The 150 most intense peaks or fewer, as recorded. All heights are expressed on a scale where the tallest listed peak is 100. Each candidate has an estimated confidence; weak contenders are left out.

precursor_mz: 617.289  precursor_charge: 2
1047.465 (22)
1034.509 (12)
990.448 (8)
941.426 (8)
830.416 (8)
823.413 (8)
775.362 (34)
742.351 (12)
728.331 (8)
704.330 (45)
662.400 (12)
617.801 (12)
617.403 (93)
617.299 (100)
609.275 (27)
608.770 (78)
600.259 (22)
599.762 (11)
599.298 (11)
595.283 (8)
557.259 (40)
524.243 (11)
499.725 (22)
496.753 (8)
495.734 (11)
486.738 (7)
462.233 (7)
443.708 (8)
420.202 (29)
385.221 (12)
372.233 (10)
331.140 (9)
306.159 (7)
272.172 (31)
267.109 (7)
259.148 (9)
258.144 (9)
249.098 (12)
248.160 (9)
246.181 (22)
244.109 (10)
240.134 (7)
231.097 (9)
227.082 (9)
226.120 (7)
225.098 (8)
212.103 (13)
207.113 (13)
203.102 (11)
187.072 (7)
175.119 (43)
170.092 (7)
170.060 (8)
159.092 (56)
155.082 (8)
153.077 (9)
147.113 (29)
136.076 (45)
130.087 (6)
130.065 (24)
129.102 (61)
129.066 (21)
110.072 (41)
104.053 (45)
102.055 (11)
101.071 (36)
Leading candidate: WGSQAFHNMR [0.90]
Mods: none
Elemental formula: C54H76N18O14S
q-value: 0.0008
Organism: Homo sapiens
Precursor neutral mass: 1232.563 Da
Residues the ladder does not order: none
Ion assignments: [(101.071, "Q immonium"), (104.053, "M immonium"), (110.072, "H immonium"), (159.092, "W immonium"), (175.119, "y1+"), (244.109, "b2+"), (306.159, "y2+"), (331.140, "b3+"), (420.202, "y3+"), (443.708, "y7-NH3++"), (495.734, "y8++"), (524.243, "y9++"), (557.259, "y4+"), (608.770, "parent-NH3++"), (609.275, "parent-NH3++ isotope"), (704.330, "y5+"), (775.362, "y6+"), (990.448, "y8+"), (1047.465, "y9+")]

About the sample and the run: This sample is of Homo sapiens origin. Experimental condition: strain: U2OS; material: cells. Enzyme: trypsin. MS instrument: Q Exactive.